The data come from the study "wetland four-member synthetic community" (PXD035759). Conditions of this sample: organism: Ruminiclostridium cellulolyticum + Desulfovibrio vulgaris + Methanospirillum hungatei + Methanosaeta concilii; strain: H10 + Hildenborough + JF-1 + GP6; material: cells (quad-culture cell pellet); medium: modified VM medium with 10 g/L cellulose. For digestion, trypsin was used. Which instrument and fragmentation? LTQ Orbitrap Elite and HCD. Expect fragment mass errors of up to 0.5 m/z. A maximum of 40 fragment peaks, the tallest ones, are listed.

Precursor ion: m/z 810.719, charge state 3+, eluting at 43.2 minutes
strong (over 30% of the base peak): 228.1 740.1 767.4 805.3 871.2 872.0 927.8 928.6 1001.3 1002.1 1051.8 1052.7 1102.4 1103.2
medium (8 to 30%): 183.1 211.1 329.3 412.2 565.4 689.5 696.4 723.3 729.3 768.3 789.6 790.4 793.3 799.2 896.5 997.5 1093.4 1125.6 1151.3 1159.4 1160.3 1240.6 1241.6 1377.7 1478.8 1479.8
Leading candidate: LNTTFIYVTHDQTEAMTMGTR, 99%
Mods: none
Theoretical neutral mass: 2429.1355 Da
Share of listed intensity explained: 69%
Cleavages seen: 16 of 20
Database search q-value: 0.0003
Source protein: ABC transporter related (Ccel_2909, B8I8A3)
Protein positions: 184-204
Residues whose order the peaks leave open: T17-R21
Annotated peaks:
mz,ion
565.4,y5
696.4,y6 +M
767.4,y7 +A
896.5,y8 +E
997.5,y9 +T
1125.6,y10 +Q
1240.6,y11 +D
1377.7,y12 +H
689.5,y12 2+
1478.8,y13 +T
740.1,y13 2+
789.6,y14 2+ +V
871.2,y15 2+ +Y
927.8,y16 2+ +I
1001.3,y17 2+ +F
1051.8,y18 2+ +T
1102.4,y19 2+ +T
1159.4,y20 2+ +N
228.1,b2 +LN
329.3,b3 +T
211.1,b2-NH3
412.2,b4-H2O
768.3,y7 13C
1241.6,y11 13C
1479.8,y13 13C